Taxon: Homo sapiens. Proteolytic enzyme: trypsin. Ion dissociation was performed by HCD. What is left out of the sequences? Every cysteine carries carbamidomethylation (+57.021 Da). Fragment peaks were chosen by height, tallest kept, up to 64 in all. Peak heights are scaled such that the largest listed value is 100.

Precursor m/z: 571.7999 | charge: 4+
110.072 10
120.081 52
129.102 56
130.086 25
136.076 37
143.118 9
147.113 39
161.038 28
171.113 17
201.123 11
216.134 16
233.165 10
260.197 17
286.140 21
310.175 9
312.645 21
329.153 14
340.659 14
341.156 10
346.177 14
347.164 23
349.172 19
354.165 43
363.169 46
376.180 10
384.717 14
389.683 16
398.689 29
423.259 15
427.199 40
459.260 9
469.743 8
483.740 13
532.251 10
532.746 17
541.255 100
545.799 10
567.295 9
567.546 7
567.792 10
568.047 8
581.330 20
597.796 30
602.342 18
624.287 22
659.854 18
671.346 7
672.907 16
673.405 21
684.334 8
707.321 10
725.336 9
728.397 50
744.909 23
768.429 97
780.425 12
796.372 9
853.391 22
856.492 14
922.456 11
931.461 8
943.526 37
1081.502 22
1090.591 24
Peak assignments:
y1 +K	147.113
y2 +I	260.197
y3 +Y	423.259
y5 +SA	581.330
y6 +F	728.397
y7 +K	856.492
y8 +S	943.526
y9 +F	1090.591
y9(2+)	545.799
y10(2+) +I	602.342
y11(2+) +D	659.854
y13(2+) +GI	744.909
y14(2+) +A	780.425
b5	624.287
b5(2+)	312.645
b6 +T	725.336
b6(2+)	363.169
b7 +A	796.372
b7(2+)	398.689
b8 +G	853.391
b8(2+)	427.199
b9(2+) +I	483.740
b10 +D	1081.502
b10(2+)	541.255
b11(2+) +I	597.796
b17(2+)	931.461
y1-18	129.102
y1-17	130.086
b6-18	707.321
b6-18(2+)	354.165
b7-18(2+)	389.683
b10-18(2+)	532.251
b10-17(2+)	532.746
b17-18(2+)	922.456
parent-18(4+)	567.295
parent-17(4+)	567.546
int. GI-28	143.118
int. GI	171.113
int. SK	216.134
int. GID	286.140
imm. H	110.072
imm. F	120.081
imm. Y	136.076
parent-17(4+)+i	567.792
parent-17(4+)+2i	568.047
Sequence: HRESNTAGIDIFSKFSAYIK (99%)
Chemical formula: C103H158N28O31
Theoretical neutral mass: 2283.1648 Da
Precursor error: +2.5 ppm
Source protein: Chloride intracellular channel protein 5 (CLIC5, Q9NZA1)
Position in protein: 267-286
Stretches of unproven order: H1-N5, S16-A17